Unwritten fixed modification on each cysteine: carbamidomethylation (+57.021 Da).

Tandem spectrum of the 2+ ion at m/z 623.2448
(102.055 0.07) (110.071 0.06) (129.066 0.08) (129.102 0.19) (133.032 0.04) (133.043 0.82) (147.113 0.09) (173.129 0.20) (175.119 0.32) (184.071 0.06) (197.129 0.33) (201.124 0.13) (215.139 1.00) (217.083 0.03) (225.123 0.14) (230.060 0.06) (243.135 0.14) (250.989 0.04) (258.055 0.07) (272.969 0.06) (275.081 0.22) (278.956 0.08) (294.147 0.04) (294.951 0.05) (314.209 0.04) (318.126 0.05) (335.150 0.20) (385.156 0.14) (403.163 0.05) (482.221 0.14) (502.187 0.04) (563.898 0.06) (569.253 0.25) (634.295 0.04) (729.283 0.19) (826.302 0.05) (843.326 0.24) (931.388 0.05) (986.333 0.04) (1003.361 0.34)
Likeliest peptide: EICNCSFCR - 99%
Mods: only the fixed ones
Theoretical neutral mass: 1244.4736 Da
Matched intensity: 71%
Taxon: Xenopus laevis
Order taken from the database: E1-I2
Peak identities:
* 175.119 = y1
* 335.150 = y2
* 482.221 = y3
* 569.253 = y4
* 729.283 = y5
* 843.326 = y6
* 1003.361 = y7
* 502.187 = y7(2+)
* 243.135 = b2
* 403.163 = b3
* 318.126 = y2-17
* 826.302 = y6-17
* 986.333 = y7-17
* 225.123 = b2-18
* 385.156 = b3-18
* 102.055 = a1
* 215.139 = a2
* 275.081 = internal CN
* 133.043 = immonium C(cam)

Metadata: The sample material stems from Xenopus laevis. Experimental condition: material: egg extract replicating chromatin; fraction: band 09. Proteolytic enzyme: trypsin. The instrument used was Orbitrap Fusion Lumos.